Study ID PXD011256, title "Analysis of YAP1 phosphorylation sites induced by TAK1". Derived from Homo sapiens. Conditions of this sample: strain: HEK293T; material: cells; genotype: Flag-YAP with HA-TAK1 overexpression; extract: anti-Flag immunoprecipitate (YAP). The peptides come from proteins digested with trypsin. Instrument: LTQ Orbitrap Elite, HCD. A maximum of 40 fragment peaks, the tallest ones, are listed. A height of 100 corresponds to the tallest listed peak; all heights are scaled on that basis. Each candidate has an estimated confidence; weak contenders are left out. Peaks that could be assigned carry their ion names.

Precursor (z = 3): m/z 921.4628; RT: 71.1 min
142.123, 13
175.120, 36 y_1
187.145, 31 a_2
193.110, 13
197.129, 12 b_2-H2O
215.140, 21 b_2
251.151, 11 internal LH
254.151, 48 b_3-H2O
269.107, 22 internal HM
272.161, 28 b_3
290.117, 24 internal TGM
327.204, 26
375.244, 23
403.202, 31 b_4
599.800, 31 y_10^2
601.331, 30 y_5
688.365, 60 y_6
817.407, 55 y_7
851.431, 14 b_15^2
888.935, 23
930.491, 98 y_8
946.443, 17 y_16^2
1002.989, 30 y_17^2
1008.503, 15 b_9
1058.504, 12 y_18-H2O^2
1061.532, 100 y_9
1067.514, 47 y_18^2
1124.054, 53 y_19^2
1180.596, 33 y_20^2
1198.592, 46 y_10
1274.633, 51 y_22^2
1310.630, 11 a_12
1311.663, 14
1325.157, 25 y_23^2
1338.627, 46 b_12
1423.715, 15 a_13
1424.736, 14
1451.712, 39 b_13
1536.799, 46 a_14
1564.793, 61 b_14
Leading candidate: ITGMLLEIDNSELLHMLESPESLR plus a sodium ion in place of a proton (+21.982 Da), site not determined [90%]